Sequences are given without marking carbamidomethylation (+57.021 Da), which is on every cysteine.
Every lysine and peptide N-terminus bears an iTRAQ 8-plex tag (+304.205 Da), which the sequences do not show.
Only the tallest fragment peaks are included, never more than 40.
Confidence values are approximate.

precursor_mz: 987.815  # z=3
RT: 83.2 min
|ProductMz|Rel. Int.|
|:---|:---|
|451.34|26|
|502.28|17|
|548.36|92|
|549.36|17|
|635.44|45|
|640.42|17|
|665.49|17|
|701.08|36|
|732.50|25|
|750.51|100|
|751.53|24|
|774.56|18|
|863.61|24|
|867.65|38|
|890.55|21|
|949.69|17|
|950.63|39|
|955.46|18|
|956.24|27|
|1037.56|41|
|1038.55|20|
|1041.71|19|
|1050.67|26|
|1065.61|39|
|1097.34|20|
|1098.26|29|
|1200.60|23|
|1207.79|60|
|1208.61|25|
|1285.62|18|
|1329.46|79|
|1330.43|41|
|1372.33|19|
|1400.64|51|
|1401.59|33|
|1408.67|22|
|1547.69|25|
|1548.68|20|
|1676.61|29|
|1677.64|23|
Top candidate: TAYSYFYEAFEGYDSIDSPK (very high, 99%)
Mods: only the fixed ones
Calculated mass: 2960.4217 Da
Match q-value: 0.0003
Precursor neutral mass: 2960.423 Da
Interpreted peaks: 451.34 = y1, 548.36 = y2, 549.36 = y2 isotope, 635.44 = y3, 640.42 = b3, 665.49 = b8++, 701.08 = b9++, 732.50 = y4-H2O, 750.51 = y4, 751.53 = y4 isotope, 774.56 = b10++, 863.61 = y5, 867.65 = b12++, 890.55 = b5, 950.63 = y6, 1037.56 = b6, 1038.55 = b6 isotope, 1065.61 = y7, 1200.60 = b7, 1207.79 = b18++, 1285.62 = y9, 1400.64 = b9, 1401.59 = b9 isotope, 1547.69 = b10, 1548.68 = b10 isotope

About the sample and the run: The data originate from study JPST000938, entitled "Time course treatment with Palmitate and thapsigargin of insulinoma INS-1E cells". The sample comes from Rattus rattus. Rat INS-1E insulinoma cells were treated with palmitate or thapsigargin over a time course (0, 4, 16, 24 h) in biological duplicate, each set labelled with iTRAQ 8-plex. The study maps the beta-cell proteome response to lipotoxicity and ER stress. Digestion: trypsin. Acquisition details: instrument LTQ Orbitrap Velos, fragmentation CID. Fragment masses are of low resolution, good to about 0.5 m/z.